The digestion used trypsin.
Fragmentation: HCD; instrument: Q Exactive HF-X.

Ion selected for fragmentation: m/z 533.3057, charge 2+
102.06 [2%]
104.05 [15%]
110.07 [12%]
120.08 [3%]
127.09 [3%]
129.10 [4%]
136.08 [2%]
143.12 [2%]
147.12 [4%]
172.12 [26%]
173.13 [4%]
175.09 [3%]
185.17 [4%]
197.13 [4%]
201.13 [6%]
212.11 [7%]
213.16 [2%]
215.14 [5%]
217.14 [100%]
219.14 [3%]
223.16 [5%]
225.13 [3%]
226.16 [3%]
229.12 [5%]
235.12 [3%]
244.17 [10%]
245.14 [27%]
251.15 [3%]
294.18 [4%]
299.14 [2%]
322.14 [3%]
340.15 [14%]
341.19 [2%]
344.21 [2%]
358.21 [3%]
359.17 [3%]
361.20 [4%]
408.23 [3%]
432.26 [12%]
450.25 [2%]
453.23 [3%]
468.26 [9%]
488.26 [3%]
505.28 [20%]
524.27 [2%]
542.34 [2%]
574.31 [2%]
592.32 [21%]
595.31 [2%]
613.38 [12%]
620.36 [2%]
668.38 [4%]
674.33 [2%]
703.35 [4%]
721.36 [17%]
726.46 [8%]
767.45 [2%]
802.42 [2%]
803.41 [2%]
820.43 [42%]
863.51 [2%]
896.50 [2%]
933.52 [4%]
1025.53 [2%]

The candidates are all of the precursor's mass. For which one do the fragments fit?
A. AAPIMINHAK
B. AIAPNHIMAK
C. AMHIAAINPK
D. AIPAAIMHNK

C
Matched b and y ions by option: 1 for A, 1 for B, 12 for C and 2 for D.

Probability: 99%
Assignments: 147.12 y1+ | 244.17 y2+ | 358.21 y3+ | 542.34 y5+ | 613.38 y6+ | 726.46 y7+ | 863.51 y8+ | 432.26 y8++ | 340.15 b3+ | 453.23 b4+ | 524.27 b5+ | 595.31 b6+ | 129.10 y1-H2O+ | 226.16 y2-H2O+ | 341.19 y3-NH3+ | 322.14 b3-H2O+ | 175.09 a2+ | 104.05 Imm-M | 110.07 Imm-H